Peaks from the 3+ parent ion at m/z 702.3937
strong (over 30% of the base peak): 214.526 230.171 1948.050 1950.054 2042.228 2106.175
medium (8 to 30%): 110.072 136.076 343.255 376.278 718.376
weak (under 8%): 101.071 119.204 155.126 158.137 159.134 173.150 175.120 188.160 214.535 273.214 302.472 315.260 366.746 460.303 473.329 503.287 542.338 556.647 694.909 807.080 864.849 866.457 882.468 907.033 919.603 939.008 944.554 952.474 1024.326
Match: [TMT6plex]-IC[Carbamidomethyl]SQYAAYGK[TMT6plex]EK[TMT6plex]
ID confidence: 0.90
Also possible: n/a
Modifications: a TMT 6/10/11-plex tag on the N-terminus, carbamidomethylation on C2, a TMT 6/10/11-plex tag on K10 and a TMT 6/10/11-plex tag on K12
Molecular formula: C86[13C]12H156N19[15N]3O26S
Calculated mass: 2104.1595 Da
Explained intensity: 28%
Cleavages seen: 6 of 11
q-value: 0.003
From protein: Vitamin D-binding protein (GC, Q3MHN5)
Location: 219-230
Protein's organism: Bos taurus
Interpreted peaks: 101.071: immonium Q | 136.076: immonium Y | 230.171: tag ion | 315.260: a(1) | 343.255: b(1) | 376.278: y(1) | 460.303: y(4)++ | 503.287: b(2) | 718.376: b(4) | 919.603: y(4) | 952.474: b(6)

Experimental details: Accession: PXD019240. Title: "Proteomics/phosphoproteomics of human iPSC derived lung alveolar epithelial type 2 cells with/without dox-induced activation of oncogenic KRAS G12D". Material from Homo sapiens was analysed. Sample conditions: strain: iPSC line with NKX2-1 GFP and SFTPC tdTomato reporters; material: iPSC-derived alveolar epithelial type 2 cells; genotype: doxycycline-inducible KRAS G12D in AAVS1; extract: whole proteome; tmt mix: doxycycline vs vehicle. The protein sample was treated with trypsin for digestion. The experiment used Q Exactive HF-X as its mass spectrometer. Note that fragments of known charge are reported as if singly charged.